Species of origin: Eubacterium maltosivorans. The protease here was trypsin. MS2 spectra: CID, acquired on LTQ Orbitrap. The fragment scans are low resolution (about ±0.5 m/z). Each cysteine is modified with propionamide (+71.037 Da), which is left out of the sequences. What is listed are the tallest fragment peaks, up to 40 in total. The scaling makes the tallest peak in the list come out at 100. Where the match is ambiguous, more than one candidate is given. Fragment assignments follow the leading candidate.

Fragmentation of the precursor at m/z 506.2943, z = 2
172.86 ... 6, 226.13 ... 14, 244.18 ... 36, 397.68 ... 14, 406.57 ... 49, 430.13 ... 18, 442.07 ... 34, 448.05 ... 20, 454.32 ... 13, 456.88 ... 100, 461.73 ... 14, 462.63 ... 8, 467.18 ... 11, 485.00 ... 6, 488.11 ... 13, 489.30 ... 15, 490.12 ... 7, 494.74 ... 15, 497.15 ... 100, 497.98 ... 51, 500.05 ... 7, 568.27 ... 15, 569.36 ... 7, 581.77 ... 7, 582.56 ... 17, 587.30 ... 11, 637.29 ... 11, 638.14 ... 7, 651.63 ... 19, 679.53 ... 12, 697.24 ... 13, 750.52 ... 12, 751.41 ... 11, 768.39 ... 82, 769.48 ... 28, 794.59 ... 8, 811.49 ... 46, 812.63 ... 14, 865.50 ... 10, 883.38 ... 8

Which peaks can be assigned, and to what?
- y2, 244.18
- y4, 454.32
- y5, 582.56
- y6, 697.24
- y7, 811.49
- y7++, 406.57
- y8++, 456.88
- b4, 430.13
- b7, 768.39
- b8, 865.50
- y2-H2O, 226.13
- y6-H2O, 679.53
- y7-NH3, 794.59
- b6-H2O, 637.29
- b7-H2O, 750.52
- precursor-H2O++, 497.15
- b7 isotope, 769.48
- y7 isotope, 812.63

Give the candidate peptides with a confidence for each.
VTNDKPIPK
Match confidence: very strong
Runners-up: none

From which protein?
Alcohol dehydrogenase (CPZ25_001295, A0A4P9C3V7), residues 128 to 136.

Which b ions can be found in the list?
b4, b7 and b8.

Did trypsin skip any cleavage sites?
Zero.